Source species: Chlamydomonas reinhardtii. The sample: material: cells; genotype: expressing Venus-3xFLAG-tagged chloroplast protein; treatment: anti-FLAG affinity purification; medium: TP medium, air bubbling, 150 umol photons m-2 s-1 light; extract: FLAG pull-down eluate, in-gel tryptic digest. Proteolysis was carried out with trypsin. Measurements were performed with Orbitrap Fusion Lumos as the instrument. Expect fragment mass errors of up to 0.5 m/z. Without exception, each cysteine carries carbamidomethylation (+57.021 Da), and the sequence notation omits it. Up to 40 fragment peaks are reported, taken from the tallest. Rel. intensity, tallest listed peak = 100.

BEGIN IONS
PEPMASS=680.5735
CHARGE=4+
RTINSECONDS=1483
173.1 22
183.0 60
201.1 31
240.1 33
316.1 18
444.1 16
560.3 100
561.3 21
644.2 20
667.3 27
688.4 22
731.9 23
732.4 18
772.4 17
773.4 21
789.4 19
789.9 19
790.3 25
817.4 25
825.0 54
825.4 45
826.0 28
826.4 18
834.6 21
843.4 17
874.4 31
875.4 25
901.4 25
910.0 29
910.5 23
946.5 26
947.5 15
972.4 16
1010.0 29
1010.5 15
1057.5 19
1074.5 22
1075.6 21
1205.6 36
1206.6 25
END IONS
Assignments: {"a2+": 173.1, "b2-H2O+": 183.0, "b2+": 201.1, "y5+": 560.3, "y5+ 13C": 561.3, "y6+": 688.4, "y12++": 731.9, "b7+": 773.4, "y13++": 789.4, "y7+": 817.4, "y14++": 825.0, "y15++": 874.4, "b8+": 901.4, "y16++": 910.0, "y8+": 946.5, "y8+ 13C": 947.5, "b9+": 972.4, "y9-NH3+": 1057.5, "y9+": 1074.5, "y10+": 1205.6, "y10+ 13C": 1206.6}
Plausible peptides:
1. [Acetyl]-SAEDEKAQAVADEKMQEEKPNTTK, 0.99
Formula: C111H183N31O46S
Calculated monoisotopic mass: 2718.2654 Da
Mass error: -0.2 ppm
Cleavages seen: 13 of 23
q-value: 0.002
Protein: DEK-C domain-containing protein (CHLRE_12g513150v5, A8JH97)
Location: 2-25
Taxon: Chlamydomonas reinhardtii
Order not shown by the fragments: S1-A2, E3-A7, E13-K14, P20-K24